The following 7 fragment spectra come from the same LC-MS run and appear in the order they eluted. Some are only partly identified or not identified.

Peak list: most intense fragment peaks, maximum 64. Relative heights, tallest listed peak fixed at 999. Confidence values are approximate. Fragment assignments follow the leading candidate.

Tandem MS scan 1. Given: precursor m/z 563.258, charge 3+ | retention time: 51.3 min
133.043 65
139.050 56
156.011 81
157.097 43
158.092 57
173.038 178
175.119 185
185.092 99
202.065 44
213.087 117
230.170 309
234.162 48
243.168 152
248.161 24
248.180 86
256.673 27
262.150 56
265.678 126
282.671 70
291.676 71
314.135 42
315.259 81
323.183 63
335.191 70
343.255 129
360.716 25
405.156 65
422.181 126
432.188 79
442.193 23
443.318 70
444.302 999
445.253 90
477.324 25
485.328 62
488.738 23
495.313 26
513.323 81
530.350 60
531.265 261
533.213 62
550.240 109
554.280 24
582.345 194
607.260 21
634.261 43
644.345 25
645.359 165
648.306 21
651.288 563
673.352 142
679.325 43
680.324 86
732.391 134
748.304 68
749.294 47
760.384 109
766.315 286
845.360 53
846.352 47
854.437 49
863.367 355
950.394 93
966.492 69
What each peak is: 175.119 = y1 +R, 262.150 = y2 +S, 422.181 = y3 +C(cam), 550.240 = y4 +Q, 651.288 = y5 +T, 766.315 = y6 +D, 863.367 = y7 +P, 432.188 = y7^2+, 950.394 = y8 +S, 343.255 = b1 +(tmt)-I, 158.092 = y1-17, 405.156 = y3-17, 533.213 = y4-17, 634.261 = y5-17, 748.304 = y6-18, 749.294 = y6-17, 845.360 = y7-18, 513.323 = b3-64, 673.352 = b4-64, 760.384 = b5-64, 315.259 = a1, 314.135 = int. PDT, 442.193 = int. PDTQ, 133.043 = imm(C(cam)), 230.170 = cleaved tag
Match: (tmt)-IM(ox)SC(cam)SPDTQC(cam)SR via the M+1 peak [90%]
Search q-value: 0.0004

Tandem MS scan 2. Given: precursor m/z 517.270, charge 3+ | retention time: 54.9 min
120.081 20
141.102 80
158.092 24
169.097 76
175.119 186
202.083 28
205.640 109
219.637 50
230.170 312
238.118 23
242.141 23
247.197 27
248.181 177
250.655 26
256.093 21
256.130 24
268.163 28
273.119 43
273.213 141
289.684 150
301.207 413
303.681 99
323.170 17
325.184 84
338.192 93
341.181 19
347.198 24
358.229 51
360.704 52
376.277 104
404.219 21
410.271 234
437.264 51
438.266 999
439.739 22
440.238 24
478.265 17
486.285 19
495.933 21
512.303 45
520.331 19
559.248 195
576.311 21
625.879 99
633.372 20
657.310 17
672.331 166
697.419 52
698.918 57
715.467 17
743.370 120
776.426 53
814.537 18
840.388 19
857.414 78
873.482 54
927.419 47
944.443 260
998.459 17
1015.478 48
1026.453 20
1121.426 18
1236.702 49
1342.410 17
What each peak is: 175.119 = y1 +R, 559.248 = y5, 672.331 = y6 +I, 743.370 = y7 +A, 857.414 = y8 +N, 944.443 = y9 +S, 1015.478 = y10 +A, 301.207 = b1 +(tmt)-A, 438.266 = b2 +H, 219.637 = b2^2+, 268.163 = b3^2+ +P, 303.681 = b4^2+ +A, 347.198 = b5^2+ +S, 404.219 = b6^2+ +N, 439.739 = b7^2+ +A, 158.092 = y1-17, 840.388 = y8-17, 927.419 = y9-17, 998.459 = y10-17, 338.192 = b5-18^2+, 273.213 = a1, 410.271 = a2, 141.102 = int. PA-28, 169.097 = int. PA, 202.083 = int. SN, 238.118 = int. PAS-18, 256.093 = int. D(-h2o)GT, 256.130 = int. PAS, 273.119 = int. ASN, 230.170 = cleaved tag, 440.238 = b7^2+ iso1
Match: (tmt)-AHPASNAID(-h2o)GTER [65%] or (tmt)-AHPASNAIDGTE(-h2o)R [15%] or (tmt)-AHPASNAIDGT(-h2o)ER [10%]

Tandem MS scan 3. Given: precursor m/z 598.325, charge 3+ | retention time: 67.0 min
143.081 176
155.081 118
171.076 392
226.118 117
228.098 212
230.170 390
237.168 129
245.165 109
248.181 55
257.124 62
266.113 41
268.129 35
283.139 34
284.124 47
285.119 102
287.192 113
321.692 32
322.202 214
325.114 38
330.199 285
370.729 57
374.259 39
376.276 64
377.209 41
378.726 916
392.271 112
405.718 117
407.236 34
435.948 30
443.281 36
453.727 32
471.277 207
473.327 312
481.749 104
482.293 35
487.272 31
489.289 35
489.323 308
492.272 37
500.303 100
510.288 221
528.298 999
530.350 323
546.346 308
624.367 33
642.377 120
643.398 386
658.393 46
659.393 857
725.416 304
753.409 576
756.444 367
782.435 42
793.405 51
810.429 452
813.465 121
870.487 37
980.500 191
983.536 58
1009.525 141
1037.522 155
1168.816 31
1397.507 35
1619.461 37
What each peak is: 376.276 = y1 +K(tmt), 489.323 = y2 +P(ox), 245.165 = y2^2+, 546.346 = y3 +G, 659.393 = y4 +P(ox), 330.199 = y4^2+, 756.444 = y5 +P, 378.726 = y5^2+, 813.465 = y6 +G, 407.236 = y6^2+, 870.487 = y7 +G, 983.536 = y8 +P(ox), 492.272 = y8^2+, 287.192 = b1 +(tmt)-G, 471.277 = b3 +PS, 528.298 = b4 +G, 753.409 = b6 +PQ, 810.429 = b7 +G, 980.500 = b9 +P(ox)G, 1037.522 = b10 +G, 510.288 = b4-18, 793.405 = b7-17, 443.281 = a3, 500.303 = a4, 725.416 = a6, 782.435 = a7, 1009.525 = a10, 143.081 = int. GP(ox)-28, 155.081 = int. GP, 171.076 = int. GP(ox), 226.118 = int. PQ, 228.098 = int. GP(ox)G, 268.129 = int. GPP(ox), 283.139 = int. GPQ, 284.124 = int. P(ox)GP(ox), 285.119 = int. GP(ox)GG, 230.170 = cleaved tag
Match: (tmt)-GPSGPQGP(ox)GGPP(ox)GP(ox)K(tmt) [40%] or (tmt)-GPSGPQGP(ox)GGP(ox)P(ox)GPK(tmt) [35%] or none of these [25%]

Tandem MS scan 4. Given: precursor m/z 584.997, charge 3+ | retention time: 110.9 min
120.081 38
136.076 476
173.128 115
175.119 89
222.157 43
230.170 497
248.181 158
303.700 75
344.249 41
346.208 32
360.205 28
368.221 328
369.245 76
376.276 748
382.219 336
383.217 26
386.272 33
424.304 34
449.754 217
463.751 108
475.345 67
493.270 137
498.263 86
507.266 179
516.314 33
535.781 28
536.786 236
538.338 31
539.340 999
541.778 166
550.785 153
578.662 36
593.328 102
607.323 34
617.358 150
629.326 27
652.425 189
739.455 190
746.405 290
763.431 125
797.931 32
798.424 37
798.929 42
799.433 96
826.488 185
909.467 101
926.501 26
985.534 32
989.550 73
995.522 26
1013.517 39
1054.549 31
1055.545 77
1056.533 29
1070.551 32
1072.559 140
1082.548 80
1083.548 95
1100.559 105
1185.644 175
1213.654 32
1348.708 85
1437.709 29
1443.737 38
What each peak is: 376.276 = y1 +K(tmt), 539.340 = y2 +Y, 652.425 = y3 +L, 739.455 = y4 +S, 826.488 = y5 +S, 989.550 = y6 +Y, 386.272 = b1 +(tmt)-R, 763.431 = b4 +FTE, 382.219 = b4^2+, 926.501 = b5 +Y, 463.751 = b5^2+, 1013.517 = b6 +S, 507.266 = b6^2+, 1100.559 = b7 +S, 550.785 = b7^2+, 1213.654 = b8 +L, 607.323 = b8^2+, 1348.708 = y9-18, 516.314 = b2-17, 617.358 = b3-17, 746.405 = b4-17, 909.467 = b5-17, 995.522 = b6-18, 498.263 = b6-18^2+, 1082.548 = b7-18, 541.778 = b7-18^2+, 985.534 = a6, 1072.559 = a7, 1185.644 = a8, 578.662 = p-18^3+, 120.081 = imm(F), 136.076 = imm(Y), 230.170 = cleaved tag, 1083.548 = b7-18 iso1
Match: (tmt)-RFTEYSSLYK(tmt) via the M+1 peak [99%]
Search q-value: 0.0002

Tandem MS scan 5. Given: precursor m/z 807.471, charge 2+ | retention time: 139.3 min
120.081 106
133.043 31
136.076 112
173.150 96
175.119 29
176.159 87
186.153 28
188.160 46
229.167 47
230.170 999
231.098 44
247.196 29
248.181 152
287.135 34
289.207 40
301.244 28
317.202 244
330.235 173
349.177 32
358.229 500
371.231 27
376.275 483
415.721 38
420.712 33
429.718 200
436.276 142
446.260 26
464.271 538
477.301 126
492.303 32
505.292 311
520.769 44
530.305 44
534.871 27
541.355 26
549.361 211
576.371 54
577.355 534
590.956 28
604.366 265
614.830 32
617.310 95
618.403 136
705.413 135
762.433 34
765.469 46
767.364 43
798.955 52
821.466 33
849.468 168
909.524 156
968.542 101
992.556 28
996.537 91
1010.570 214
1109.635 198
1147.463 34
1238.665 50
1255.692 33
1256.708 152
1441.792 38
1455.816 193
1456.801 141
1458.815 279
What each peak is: 376.275 = y1 +K(tmt), 618.403 = y3 +IE, 765.469 = y4 +F, 909.524 = y6 +GS, 1010.570 = y7 +T, 1256.708 = y9 +FV, 358.229 = b1 +(tmt)-Q, 505.292 = b2 +F, 604.366 = b3 +V, 705.413 = b4 +T, 762.433 = b5 +G, 849.468 = b6 +S, 996.537 = b7 +F, 1238.665 = b9 +IE, 446.260 = y6-18^2+, 992.556 = y7-18, 330.235 = a1, 477.301 = a2, 576.371 = a3, 968.542 = a7, 798.955 = p-17^2+, 120.081 = imm(F), 230.170 = cleaved tag
Match: (tmt)-QFVTGSFIEK(tmt) [99%]
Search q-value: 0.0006

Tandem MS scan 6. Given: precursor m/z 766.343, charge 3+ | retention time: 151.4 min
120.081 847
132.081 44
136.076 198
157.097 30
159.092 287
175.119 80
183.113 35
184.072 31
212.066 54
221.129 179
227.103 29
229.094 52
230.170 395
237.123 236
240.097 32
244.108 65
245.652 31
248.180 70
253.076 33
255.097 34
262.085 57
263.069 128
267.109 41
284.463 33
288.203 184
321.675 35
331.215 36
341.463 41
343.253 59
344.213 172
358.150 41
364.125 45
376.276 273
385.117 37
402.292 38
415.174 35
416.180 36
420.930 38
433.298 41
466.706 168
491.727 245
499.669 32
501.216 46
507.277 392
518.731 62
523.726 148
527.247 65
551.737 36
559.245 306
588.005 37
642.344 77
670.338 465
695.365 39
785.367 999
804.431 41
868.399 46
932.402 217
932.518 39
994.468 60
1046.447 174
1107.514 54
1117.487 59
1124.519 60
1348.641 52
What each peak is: 237.123 = y2 +FA, 344.213 = b1 +(tmt)-N, 507.277 = b2 +Y, 670.338 = b3 +Y, 785.367 = b4 +D, 932.402 = b5 +M(ox), 1046.447 = b6 +N, 1117.487 = b7 +A, 868.399 = b5-64, 1124.519 = b8-64, 642.344 = a3, 157.097 = int. VG, 229.094 = int. NN, 244.108 = int. GW, 262.085 = int. M(ox)N, 263.069 = int. DM(ox), 358.150 = int. GWN, 415.174 = int. WNN, 120.081 = imm(F), 136.076 = imm(Y), 159.092 = imm(W), 230.170 = cleaved tag
Match: (tmt)-NYYDM(ox)NAANVGWNNSTFA [90%]
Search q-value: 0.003

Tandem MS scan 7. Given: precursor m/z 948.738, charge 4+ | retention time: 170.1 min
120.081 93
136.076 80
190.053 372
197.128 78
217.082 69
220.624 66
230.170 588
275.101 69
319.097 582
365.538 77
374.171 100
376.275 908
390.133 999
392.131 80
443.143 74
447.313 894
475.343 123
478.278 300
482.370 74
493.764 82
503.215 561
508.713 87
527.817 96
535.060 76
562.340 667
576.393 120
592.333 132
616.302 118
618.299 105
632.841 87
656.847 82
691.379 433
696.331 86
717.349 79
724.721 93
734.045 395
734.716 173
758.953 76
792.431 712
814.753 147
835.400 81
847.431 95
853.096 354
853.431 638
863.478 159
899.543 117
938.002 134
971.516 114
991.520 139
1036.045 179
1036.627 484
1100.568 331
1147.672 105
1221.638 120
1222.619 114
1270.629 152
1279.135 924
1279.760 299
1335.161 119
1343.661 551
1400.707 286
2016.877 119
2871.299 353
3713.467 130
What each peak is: 376.275 = y1 +K(tmt), 447.313 = y2 +A, 562.340 = y3 +D, 691.379 = y4 +E, 792.431 = y5 +T, 863.478 = y6 +A, 991.520 = y7 +Q, 478.278 = b6^2+, 527.817 = b7^2+ +V, 592.333 = b8^2+ +E, 656.847 = b9^2+ +E, 971.516 = b14^2+, 1036.045 = b15^2+ +E, 1100.568 = b16^2+ +E, 734.045 = b16^3+, 1221.638 = b18^2+ +LE, 814.753 = b18^3+, 1279.135 = b19^2+ +D, 853.096 = b19^3+, 1343.661 = b20^2+ +E, 1270.629 = b19-17^2+, 1335.161 = b20-17^2+, 390.133 = int. EEM, 230.170 = cleaved tag, 853.431 = b19^3+ iso1
Match: (tmt)-RALEQQVEEMRTQLEELEDELQATEDAK(tmt) via the M+2 peak [99%]
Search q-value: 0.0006

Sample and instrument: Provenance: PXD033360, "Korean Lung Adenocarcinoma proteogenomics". The sample was obtained from Homo sapiens. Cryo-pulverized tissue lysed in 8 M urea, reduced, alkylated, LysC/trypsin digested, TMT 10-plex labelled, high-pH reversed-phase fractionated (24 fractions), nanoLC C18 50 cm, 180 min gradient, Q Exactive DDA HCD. The digesting enzyme was trypsin. Data were collected with HCD fragmentation on Q Exactive.